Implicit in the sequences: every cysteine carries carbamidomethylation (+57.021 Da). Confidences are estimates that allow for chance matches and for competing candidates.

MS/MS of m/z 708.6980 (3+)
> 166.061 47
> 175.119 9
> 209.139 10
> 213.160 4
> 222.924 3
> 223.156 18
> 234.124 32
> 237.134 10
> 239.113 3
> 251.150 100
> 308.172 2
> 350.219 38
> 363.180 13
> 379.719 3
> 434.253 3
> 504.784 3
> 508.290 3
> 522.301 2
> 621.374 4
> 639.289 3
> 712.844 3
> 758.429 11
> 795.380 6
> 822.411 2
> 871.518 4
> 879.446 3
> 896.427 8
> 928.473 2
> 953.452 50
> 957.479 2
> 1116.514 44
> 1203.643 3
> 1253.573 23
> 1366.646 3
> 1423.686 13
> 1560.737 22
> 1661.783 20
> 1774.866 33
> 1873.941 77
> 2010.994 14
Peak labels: 175.119 y1 | 363.180 y3 | 639.289 y5 | 795.380 y7 | 896.427 y8 | 953.452 y9 | 1116.514 y10 | 1253.573 y11 | 1366.646 y12 | 1423.686 y13 | 1560.737 y14 | 1661.783 y15 | 1774.866 y16 | 1873.941 y17 | 2010.994 y18 | 251.150 b2 | 350.219 b3 | 758.429 b7 | 379.719 b7^2 | 871.518 b8 | 928.473 y17-H2O^2 | 223.156 a2 | 209.139 internal HV-CO | 213.160 internal VL | 237.134 internal HV | 239.113 internal TH | 308.172 internal HGL
Likeliest peptide: IHVLTHGLHYGTGVFEGMR - 0.99
Modifications: none
Elemental formula: C96H146N28O25S
Theoretical neutral mass: 2123.0735 Da
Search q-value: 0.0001
Species: Nitrososphaera viennensis
Order taken from the database: G13-V14, F15-E16, G17-M18

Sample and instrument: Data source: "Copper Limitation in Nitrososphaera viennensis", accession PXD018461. Sample species: Nitrososphaera viennensis EN76. Experimental condition: strain: EN76; material: cells; treatment: copper limitation (TETA chelator); time: 13 days; extract: TRIzol protein extract. Enzymatic digestion was performed using trypsin. Measurements were performed with Q Exactive Plus as the instrument. Fragment peaks have been charge-reduced to 1+ wherever their charge could be determined.